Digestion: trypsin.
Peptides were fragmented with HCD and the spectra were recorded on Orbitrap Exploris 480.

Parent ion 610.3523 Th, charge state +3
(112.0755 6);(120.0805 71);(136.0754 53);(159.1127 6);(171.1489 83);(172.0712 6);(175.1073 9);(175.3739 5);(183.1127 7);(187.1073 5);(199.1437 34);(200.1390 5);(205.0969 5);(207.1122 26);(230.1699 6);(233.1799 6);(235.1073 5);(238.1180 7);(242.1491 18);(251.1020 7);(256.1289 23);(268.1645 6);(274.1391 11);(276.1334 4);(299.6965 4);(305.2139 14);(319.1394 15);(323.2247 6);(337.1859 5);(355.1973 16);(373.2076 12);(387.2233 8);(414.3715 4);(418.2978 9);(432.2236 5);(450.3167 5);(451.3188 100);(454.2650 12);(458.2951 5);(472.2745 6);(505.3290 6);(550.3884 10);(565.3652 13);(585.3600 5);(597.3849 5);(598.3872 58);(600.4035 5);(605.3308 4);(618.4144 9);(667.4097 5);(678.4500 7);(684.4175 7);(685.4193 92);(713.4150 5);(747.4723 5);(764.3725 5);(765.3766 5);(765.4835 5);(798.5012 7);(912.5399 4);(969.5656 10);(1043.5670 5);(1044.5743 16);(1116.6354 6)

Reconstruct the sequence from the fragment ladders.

A precursor at m/z 610.3523 with charge 3+ means a neutral mass of 1828.035 Da.

y series, read from the C-terminus, starting from water plus a proton (19.018):
y1 451.3188: +432.3010 = K(+304.21)
y2 598.3872: +147.0684 = F
y3 685.4193: +87.0321 = S
y4 798.5012: +113.0819 = L/I
y5 912.5399: +114.0387 = N
y6 969.5656: +57.0257 = G
y7 1116.6354: +147.0698 = F
MH+ minus the last y ion: 712.41 = a gap, not read here

b ladder as read from the N-terminus, with a proton (1.007) as the base:
b2 199.1437: +198.1364 = tentatively V + V
b4 373.2076: +174.0639 = tentatively S + S
b5 472.2745: +99.0669 = V
b6 585.3600: +113.0855 = L/I
b7 713.4150: +128.0550 = Q

These steps get as far as [198.1364][174.0639]VLQFGNLSFK[TMTpro], leaving the gaps open. Each L may be isoleucine.

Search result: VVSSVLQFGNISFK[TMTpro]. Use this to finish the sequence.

VV accounts for the 198.1364 gap (calc. 198.137).
SS accounts for the 174.0639 gap (calc. 174.064).
Peptide mass: 1828.042 Da (calculated).

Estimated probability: 99%
Annotated peaks: 120.0805 immonium F, 159.1127 int VS-28, 171.1489 a2, 172.0712 int GN, 187.1073 int VS, 199.1437 b2, 205.0969 int FG, 207.1122 int SF-28, 235.1073 int SF, 242.1491 int LQ, 256.1289 int VSS-18, 268.1645 b3-18, 274.1391 int VSS, 276.1334 int QF, 299.6965 y2^2, 305.2139 tag ion, 319.1394 int FGN, 355.1973 b4-18, 373.2076 b4, 387.2233 int SSVL, 432.2236 int FGNI, 451.3188 y1, 454.2650 b5-18, 472.2745 b5, 585.3600 b6, 598.3872 y2, 667.4097 y3-18, 685.4193 y3, 713.4150 b7, 798.5012 y4, 912.5399 y5, 969.5656 y6, 1116.6354 y7